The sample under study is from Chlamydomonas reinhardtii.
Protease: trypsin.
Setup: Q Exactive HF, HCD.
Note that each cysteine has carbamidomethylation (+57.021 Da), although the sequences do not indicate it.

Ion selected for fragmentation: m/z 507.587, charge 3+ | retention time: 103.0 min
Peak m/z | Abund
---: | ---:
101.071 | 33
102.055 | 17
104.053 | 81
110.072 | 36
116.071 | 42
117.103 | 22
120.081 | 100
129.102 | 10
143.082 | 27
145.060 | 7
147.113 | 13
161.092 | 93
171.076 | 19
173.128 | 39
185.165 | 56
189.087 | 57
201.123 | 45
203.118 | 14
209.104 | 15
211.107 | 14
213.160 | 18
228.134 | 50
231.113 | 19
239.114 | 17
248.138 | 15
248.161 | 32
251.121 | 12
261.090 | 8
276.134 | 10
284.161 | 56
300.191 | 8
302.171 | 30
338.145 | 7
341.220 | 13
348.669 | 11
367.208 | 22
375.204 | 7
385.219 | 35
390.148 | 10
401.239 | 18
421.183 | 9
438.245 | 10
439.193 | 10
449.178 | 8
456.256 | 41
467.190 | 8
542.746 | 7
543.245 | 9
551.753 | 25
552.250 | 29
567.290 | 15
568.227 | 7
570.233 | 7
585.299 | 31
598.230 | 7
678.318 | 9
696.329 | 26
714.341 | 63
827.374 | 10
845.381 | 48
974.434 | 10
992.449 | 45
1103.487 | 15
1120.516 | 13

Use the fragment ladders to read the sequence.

The precursor at m/z 507.587, charge 3+, has a neutral mass of 1519.739 Da.

y ions, from the C-terminus, starting at water plus a proton (19.018):
y1 147.113: +128.095 = K
y2 248.161: +101.048 = T
y3 385.219: +137.058 = H
y4 456.256: +71.037 = A
y5 585.299: +129.043 = E
y6 714.341: +129.042 = E
y7 845.381: +131.040 = M
y8 992.449: +147.068 = F
y9 1120.516: +128.067 = Q
Whole peptide (MH+) minus the last y ion: 400.23 = a gap (residues unknown)

b series, reading in from the N-terminus, initial value a proton (1.007):
b2 189.087: +188.080 = a gap that may be G + M, or S + T (this step gives no order)
b3 302.171: +113.084 = L/I
b4 401.239: +99.068 = V

So far the sequence reads [188.080]LVQFMEEAHTK, with masses in place of the unread parts. Read L as L or I.

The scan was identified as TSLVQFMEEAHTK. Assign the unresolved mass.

TS weighs 188.080, for the gap of 188.080.
The whole peptide comes to 1519.734 Da, against 1519.739 measured.

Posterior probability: 99%
Ion assignments: imm. Q at 101.07; imm. E at 102.06; imm. M at 104.05; imm. H at 110.07; y2-NH3++ at 116.07; imm. F at 120.08; y1-H2O at 129.10; y1 at 147.11; a2 at 161.09; b2-H2O at 171.08; SL-CO internal at 173.13; LV-CO internal at 185.17; b2 at 189.09; SL internal at 201.12; AH internal at 209.10; LV internal at 213.16; VQ internal at 228.13; HT internal at 239.11; QF-CO internal at 248.14; y2 at 248.16; ME internal at 261.09; QF internal at 276.13; b3-H2O at 284.16; SLV internal at 300.19; b3 at 302.17; EAH internal at 338.15; LVQ internal at 341.22; y6-H2O++ at 348.67; y3-H2O at 367.21; VQF internal at 375.20; y3 at 385.22; b4 at 401.24; y4-H2O at 438.25; EAHT internal at 439.19; y4 at 456.26; EEAH internal at 467.19; y9-H2O++ at 551.75; y9-NH3++ at 552.25; y5-H2O at 567.29; y5 at 585.30; y6-H2O at 696.33; y6 at 714.34; y7-H2O at 827.37; y7 at 845.38; y8-H2O at 974.43; y8 at 992.45; y9-NH3 at 1103.49; y9 at 1120.52